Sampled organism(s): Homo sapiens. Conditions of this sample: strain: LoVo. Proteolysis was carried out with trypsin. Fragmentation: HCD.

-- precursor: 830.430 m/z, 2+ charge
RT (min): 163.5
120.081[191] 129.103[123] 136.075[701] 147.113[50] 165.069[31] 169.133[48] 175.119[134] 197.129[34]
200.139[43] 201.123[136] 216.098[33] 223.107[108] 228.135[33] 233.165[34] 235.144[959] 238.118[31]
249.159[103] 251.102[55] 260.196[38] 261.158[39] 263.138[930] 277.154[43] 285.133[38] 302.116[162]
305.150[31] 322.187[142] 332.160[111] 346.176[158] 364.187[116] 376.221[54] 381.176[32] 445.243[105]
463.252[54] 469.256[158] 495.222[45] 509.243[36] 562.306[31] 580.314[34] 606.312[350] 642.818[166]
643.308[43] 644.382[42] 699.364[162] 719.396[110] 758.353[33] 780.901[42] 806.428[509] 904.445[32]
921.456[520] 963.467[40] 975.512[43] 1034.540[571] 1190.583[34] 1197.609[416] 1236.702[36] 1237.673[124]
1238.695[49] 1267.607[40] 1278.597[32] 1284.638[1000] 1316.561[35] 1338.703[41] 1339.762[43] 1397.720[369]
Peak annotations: {"y1+": 175.119, "y2+": 322.187, "y3+": 469.256, "y4+": 606.312, "y5+": 719.396, "y6+": 806.428, "y7+": 921.456, "y8+": 1034.540, "y9+": 1197.609, "y10+": 1284.638, "y10++": 642.818, "y11+": 1397.720, "y11++": 699.364, "y12++": 780.901, "b2+": 263.138, "b3+": 376.221, "b4+": 463.252, "y10-NH3+": 1267.607, "b4-H2O+": 445.243, "a2+": 235.144, "IS internal": 201.123, "SY-CO internal": 223.107, "YI-CO internal": 249.159, "SY internal": 251.102, "YI internal": 277.154, "HF internal": 285.133, "YIS-H2O internal": 346.176, "YIS internal": 364.187, "Imm-F": 120.081, "Imm-Y": 136.075}
Top hit: VYISYLDSIHFFR 0.99
Modified residues: none
Formula: C81H114N18O20
From protein: CREB-binding protein (CREBBP, Q92793)
Protein positions: 1429-1441
Organism: Homo sapiens
Order taken from the database: none